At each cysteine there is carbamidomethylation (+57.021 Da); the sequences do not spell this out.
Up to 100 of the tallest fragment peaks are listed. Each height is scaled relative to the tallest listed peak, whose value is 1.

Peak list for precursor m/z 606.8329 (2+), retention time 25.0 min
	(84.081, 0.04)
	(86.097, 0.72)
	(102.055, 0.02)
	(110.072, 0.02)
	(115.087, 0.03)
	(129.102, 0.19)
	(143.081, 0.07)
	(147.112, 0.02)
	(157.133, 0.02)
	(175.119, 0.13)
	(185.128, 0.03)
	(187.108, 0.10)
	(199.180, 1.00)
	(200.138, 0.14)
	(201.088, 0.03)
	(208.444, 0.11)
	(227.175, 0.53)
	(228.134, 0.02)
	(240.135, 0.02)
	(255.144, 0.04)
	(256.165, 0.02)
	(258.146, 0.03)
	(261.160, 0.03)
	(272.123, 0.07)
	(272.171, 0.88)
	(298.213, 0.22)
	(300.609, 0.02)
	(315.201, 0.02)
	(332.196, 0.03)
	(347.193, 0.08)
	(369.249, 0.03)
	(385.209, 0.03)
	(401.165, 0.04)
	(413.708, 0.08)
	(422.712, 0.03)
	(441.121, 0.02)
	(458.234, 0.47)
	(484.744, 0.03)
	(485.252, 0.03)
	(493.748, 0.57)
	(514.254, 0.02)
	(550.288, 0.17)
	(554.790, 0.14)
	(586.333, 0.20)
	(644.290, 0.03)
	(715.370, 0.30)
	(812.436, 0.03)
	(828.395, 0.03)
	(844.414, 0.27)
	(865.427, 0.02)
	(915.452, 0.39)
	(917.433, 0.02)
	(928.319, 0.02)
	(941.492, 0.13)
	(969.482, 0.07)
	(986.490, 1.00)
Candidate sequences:
- LIAAEEKGEPR, 99%
Chemical formula: C52H89N15O18
Monoisotopic mass: 1211.6510 Da
Explained intensity: 86%
Bonds covered: 9 of 10
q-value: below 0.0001
Organism: Amycolatopsis mediterranei
Interpreted peaks:
84.081  imm K-NH3
86.097  imm L/I
102.055  imm E
115.087  internal-AA-CO
143.081  internal-AA
157.133  internal-IA-CO
175.119  y1
185.128  internal-IA
199.180  a2
201.088  internal-AE
227.175  b2
240.135  internal-EK-H2O
255.144  y2-NH3
256.165  internal-IAA
258.146  internal-EK
272.123  internal-AAE
272.171  y2
298.213  b3
369.249  b4
385.209  internal-IAAE
401.165  internal-AAEE
413.708  y7-H2O^2+
422.712  y7^2+
458.234  y4
484.744  y9-H2O^2+
493.748  y9^2+
550.288  y10^2+
586.333  y5
715.370  y6
844.414  y7
915.452  y8
941.492  b9
986.490  y9

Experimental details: The sample was taken from Amycolatopsis mediterranei S699. The sample: material: cells. Proteolysis was carried out with trypsin. Acquired on Q Exactive.